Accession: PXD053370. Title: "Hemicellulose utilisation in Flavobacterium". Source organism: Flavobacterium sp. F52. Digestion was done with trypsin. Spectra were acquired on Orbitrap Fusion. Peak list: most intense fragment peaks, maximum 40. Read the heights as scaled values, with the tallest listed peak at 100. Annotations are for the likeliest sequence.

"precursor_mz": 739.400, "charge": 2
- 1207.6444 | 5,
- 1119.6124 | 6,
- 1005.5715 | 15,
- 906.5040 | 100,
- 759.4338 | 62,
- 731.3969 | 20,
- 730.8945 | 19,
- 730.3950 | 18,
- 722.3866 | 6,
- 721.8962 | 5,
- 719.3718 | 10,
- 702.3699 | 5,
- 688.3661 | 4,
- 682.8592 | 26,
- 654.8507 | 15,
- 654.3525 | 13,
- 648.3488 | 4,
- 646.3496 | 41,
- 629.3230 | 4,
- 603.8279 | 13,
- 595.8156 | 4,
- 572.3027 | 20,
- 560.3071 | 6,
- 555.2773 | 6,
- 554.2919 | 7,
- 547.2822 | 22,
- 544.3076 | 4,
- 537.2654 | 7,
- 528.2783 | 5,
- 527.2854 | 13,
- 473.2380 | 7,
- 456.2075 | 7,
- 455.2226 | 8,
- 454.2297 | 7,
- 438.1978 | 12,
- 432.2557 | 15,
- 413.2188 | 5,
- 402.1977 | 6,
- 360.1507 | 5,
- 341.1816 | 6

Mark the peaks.
432.2557 -> y3; 547.2822 -> y4; 646.3496 -> y5; 759.4338 -> y6; 906.5040 -> y7; 1005.5715 -> y8; 1119.6124 -> y9; 560.3071 -> y9++; 603.8279 -> y10++; 654.3525 -> y11++; 682.8592 -> y12++; 473.2380 -> b5; 572.3027 -> b6; 719.3718 -> b7; 629.3230 -> y5-NH3; 341.1816 -> b4-H2O; 455.2226 -> b5-H2O; 456.2075 -> b5-NH3; 554.2919 -> b6-H2O; 555.2773 -> b6-NH3; 544.3076 -> a6; 730.3950 -> parent-H2O++; 730.8945 -> parent-NH3++; 360.1507 -> int(GTSN); 402.1977 -> int(TSNV); 654.8507 -> y11++ M+1; 731.3969 -> parent-NH3++ M+1

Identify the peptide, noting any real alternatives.
LGTSNVFIVDKER [99%]